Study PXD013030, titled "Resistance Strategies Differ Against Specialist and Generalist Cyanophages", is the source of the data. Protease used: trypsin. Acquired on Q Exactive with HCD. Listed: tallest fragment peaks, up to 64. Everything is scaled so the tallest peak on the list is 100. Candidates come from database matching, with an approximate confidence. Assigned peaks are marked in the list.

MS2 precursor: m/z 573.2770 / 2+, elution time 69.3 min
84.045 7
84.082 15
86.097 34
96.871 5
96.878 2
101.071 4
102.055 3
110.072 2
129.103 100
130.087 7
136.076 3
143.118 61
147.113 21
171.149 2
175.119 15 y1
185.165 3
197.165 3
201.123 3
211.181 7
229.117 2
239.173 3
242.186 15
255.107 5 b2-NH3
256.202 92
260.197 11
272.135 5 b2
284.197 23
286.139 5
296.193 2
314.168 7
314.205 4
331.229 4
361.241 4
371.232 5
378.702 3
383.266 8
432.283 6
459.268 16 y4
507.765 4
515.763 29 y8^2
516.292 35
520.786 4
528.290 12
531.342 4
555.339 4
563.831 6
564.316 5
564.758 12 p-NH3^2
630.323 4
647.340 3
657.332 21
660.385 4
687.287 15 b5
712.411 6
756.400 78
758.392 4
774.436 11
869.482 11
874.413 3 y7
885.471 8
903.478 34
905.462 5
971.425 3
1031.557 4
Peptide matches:
  DRWNDAVNR	0.90
Modifications: none; Matched intensity: 12%; Cleavages seen: 4 of 8; Order not shown by the fragments: W3-D5, A6-N8